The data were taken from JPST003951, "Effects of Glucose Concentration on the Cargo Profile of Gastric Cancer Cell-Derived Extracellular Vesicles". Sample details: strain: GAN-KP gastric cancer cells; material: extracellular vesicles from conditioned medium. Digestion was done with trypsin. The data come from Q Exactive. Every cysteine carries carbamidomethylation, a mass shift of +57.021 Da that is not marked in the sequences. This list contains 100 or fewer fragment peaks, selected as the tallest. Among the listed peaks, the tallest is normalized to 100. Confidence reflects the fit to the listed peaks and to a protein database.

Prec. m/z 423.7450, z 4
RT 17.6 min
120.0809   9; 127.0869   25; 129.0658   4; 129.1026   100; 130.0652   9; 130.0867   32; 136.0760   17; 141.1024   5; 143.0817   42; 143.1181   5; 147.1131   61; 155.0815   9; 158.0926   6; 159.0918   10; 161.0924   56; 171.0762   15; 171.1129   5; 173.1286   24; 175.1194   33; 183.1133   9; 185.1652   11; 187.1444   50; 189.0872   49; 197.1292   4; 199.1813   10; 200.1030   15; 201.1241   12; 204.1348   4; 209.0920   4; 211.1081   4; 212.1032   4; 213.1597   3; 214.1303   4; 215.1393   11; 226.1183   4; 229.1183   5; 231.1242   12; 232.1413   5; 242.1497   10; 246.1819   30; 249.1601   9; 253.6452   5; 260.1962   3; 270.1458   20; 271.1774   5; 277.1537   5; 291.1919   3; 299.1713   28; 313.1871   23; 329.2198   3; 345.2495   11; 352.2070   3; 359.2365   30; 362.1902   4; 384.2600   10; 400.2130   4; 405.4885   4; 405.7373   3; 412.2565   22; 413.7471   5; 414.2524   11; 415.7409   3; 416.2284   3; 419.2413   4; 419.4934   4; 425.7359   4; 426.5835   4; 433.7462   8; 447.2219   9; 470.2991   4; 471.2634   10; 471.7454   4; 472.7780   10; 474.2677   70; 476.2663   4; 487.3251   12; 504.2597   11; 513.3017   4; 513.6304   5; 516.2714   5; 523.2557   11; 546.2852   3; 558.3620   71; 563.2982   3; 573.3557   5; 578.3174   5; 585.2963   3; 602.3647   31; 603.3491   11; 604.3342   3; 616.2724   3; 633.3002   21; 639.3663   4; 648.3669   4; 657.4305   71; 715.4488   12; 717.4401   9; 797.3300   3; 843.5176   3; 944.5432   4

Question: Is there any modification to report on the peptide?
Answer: The answer is no.

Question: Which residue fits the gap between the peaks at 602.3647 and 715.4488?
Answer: Spacing 113.0841 -> leucine or isoleucine (L/I), residue mass 113.0841.

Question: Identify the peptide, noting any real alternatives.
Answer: GPNKHTLTQIKDAIR
Certainty: almost certain
Alternative assignments: none found

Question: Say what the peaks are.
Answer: a2 (127.0869); b2 (155.0815); y1-NH3 (158.0926); y1 (175.1194); y2-NH3 (271.1774); y3 (359.2365); y7-NH3++ (413.7471); b8-H2O++ (416.2284); prec-H2O++++ (419.2413); prec-NH3++++ (419.4934); y8++ (472.7780); y4 (474.2677); y13+++ (513.3017); b5-H2O (516.2714); y5 (602.3647); y11-H2O++ (639.3663); y11++ (648.3669); y6 (715.4488); y7 (843.5176); y8 (944.5432)

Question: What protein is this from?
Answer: T-complex protein 1 subunit zeta (Cct6a, P80317), residues 378 to 392.

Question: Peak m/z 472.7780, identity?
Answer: The peak at m/z 472.7780 comes from y8++, that is, the last 8 residues (TQIKDAIR), charge 2+.

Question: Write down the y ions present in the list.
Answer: y1, y3, y4, y5, y6, y7, y8, y11 and y13.